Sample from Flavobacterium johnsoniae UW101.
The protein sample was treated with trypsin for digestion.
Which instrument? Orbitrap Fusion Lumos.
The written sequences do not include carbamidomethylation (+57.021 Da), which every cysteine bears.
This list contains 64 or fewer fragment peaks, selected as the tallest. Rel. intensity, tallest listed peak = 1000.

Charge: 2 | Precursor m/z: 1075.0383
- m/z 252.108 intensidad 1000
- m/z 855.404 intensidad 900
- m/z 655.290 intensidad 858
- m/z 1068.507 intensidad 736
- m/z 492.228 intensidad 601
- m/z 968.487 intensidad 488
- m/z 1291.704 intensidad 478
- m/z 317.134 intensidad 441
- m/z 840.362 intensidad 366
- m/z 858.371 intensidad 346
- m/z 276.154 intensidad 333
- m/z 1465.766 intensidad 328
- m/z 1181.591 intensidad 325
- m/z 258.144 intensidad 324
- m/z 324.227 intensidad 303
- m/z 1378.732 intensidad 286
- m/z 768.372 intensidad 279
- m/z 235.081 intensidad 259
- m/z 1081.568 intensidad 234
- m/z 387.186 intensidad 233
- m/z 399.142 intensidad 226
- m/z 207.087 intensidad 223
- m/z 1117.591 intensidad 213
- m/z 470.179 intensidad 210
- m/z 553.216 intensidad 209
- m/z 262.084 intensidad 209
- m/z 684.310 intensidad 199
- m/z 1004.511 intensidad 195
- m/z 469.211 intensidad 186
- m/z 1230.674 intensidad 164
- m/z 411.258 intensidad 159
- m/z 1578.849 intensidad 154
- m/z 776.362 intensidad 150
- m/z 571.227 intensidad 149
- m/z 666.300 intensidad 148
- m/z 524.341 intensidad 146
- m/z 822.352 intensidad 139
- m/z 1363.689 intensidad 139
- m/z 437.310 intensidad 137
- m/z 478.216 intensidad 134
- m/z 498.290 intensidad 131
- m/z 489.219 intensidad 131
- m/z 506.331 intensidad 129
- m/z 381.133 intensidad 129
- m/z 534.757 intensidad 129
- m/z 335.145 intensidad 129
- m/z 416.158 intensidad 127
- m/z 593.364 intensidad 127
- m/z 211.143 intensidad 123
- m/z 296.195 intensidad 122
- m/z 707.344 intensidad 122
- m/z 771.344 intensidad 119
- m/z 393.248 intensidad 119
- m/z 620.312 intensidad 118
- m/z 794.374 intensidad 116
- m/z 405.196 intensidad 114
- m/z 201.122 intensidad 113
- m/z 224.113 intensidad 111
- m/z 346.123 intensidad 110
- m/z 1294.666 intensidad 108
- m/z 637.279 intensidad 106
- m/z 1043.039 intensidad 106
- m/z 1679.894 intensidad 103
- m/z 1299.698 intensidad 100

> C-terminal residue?
K (lysine).

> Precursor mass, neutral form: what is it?
First m/z − 1.00728, then × 2: 2148.062 Da.

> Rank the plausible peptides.
  HNM[+15.9949]ATLSSPLIISIYSEEK [near certain, 99%]

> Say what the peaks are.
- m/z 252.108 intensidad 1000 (b2)
- m/z 855.404 intensidad 900 (y7)
- m/z 655.290 intensidad 858 (y5)
- m/z 1068.507 intensidad 736 (b10)
- m/z 492.228 intensidad 601 (y4)
- m/z 968.487 intensidad 488 (y8)
- m/z 1291.704 intensidad 478 (y11)
- m/z 317.134 intensidad 441 (unassigned)
- m/z 840.362 intensidad 366 (b8-18)
- m/z 858.371 intensidad 346 (b8)
- m/z 276.154 intensidad 333 (y2)
- m/z 1465.766 intensidad 328 (y13)
- m/z 1181.591 intensidad 325 (b11)
- m/z 258.144 intensidad 324 (y2-18)
- m/z 324.227 intensidad 303 (internal-PLI)
- m/z 1378.732 intensidad 286 (y12)
- m/z 768.372 intensidad 279 (y6)
- m/z 235.081 intensidad 259 (b2-17)
- m/z 1081.568 intensidad 234 (y9)
- m/z 387.186 intensidad 233 (y3-18)
- m/z 399.142 intensidad 226 (b3)
- m/z 207.087 intensidad 223 (unassigned)
- m/z 1117.591 intensidad 213 (b11-64)
- m/z 470.179 intensidad 210 (b4)
- m/z 553.216 intensidad 209 (b5-18)
- m/z 262.084 intensidad 209 (internal-NM[+15.9949])
- m/z 684.310 intensidad 199 (b6)
- m/z 1004.511 intensidad 195 (b10-64)
- m/z 469.211 intensidad 186 (b9-18^2)
- m/z 1230.674 intensidad 164 (b12-64)
- m/z 411.258 intensidad 159 (internal-SPLI)
- m/z 1578.849 intensidad 154 (y14)
- m/z 776.362 intensidad 150 (unassigned)
- m/z 571.227 intensidad 149 (b5)
- m/z 666.300 intensidad 148 (b6-18)
- m/z 524.341 intensidad 146 (internal-PLIIS)
- m/z 822.352 intensidad 139 (unassigned)
- m/z 1363.689 intensidad 139 (b13-18)
- m/z 437.310 intensidad 137 (internal-PLII)
- m/z 478.216 intensidad 134 (b9^2)
- m/z 498.290 intensidad 131 (unassigned)
- m/z 489.219 intensidad 131 (unassigned)
- m/z 506.331 intensidad 129 (unassigned)
- m/z 381.133 intensidad 129 (b3-18)
- m/z 534.757 intensidad 129 (b10^2)
- m/z 335.145 intensidad 129 (b3-64)
- m/z 416.158 intensidad 127 (unassigned)
- m/z 593.364 intensidad 127 (unassigned)
- m/z 211.143 intensidad 123 (internal-PL)
- m/z 296.195 intensidad 122 (unassigned)
- m/z 707.344 intensidad 122 (b7-64)
- m/z 771.344 intensidad 119 (b7)
- m/z 393.248 intensidad 119 (unassigned)
- m/z 620.312 intensidad 118 (b6-64)
- m/z 794.374 intensidad 116 (b8-64)
- m/z 405.196 intensidad 114 (y3)
- m/z 201.122 intensidad 113 (internal-LS)
- m/z 224.113 intensidad 111 (a2)
- m/z 346.123 intensidad 110 (internal-SEE)
- m/z 1294.666 intensidad 108 (b12)
- m/z 637.279 intensidad 106 (y5-18)
- m/z 1043.039 intensidad 106 (parent-64^2)
- m/z 1679.894 intensidad 103 (y15)
- m/z 1299.698 intensidad 100 (unassigned)

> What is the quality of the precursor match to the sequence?
The mass error is -7.1 ppm, as the calculated m/z is 1075.0459.

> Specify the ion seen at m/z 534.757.
The signal at m/z 534.757 corresponds to b10^2, namely the first 10 residues (HNMATLSSPL), charge 2+.

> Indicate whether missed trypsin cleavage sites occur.
None were missed.

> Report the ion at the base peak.
Assignment for m/z 252.108: b2, i.e. the first 2 residues (HN), charge 1+.